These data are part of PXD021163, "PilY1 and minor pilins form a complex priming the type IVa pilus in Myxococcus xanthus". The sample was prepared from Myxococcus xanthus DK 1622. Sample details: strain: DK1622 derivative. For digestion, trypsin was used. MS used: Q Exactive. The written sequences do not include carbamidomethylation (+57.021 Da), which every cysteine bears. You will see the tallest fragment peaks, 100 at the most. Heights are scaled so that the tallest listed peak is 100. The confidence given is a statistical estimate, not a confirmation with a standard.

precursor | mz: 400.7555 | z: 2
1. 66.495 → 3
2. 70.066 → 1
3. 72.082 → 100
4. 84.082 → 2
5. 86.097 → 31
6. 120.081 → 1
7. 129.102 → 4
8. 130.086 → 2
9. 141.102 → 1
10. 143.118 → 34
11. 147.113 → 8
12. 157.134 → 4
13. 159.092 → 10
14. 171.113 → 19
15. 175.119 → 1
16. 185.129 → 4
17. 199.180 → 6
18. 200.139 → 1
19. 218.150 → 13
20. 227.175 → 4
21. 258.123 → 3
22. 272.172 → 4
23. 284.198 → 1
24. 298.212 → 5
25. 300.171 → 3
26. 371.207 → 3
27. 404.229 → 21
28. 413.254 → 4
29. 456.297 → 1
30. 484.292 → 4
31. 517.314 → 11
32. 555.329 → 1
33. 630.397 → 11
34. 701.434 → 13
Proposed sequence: VAIIWAK
Confidence: 99%
Other possibilities: none
Mods: none | Chemical formula: C40H65N9O8 | Error: +1.0 ppm | Matched intensity: 96% | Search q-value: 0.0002 | Protein match: Acetyl-coenzyme A synthetase (acsA, Q1D030) | Species: Myxococcus xanthus | Order not fixed by the main ion series: none
Fragment ions: {"V immonium": 72.082, "a2": 143.118, "L/I immonium": 86.097, "y3": 404.229, "b2": 171.113, "y6": 701.434, "y2": 218.150, "y5": 630.397, "y4": 517.314, "W immonium": 159.092, "y1": 147.113, "int(II-CO)": 199.180, "int(AII)": 298.212, "int(AIIW)": 484.292, "int(AI-CO)": 157.134, "y1-H2O": 129.102, "int(AI)": 185.129, "int(IIW)": 413.254, "int(II)": 227.175, "int(IW)": 300.171, "int(WA)": 258.123, "int(IWA)": 371.207, "K-NH3 immonium": 84.082, "y1-NH3": 130.086, "b3": 284.198, "y2-H2O": 200.139}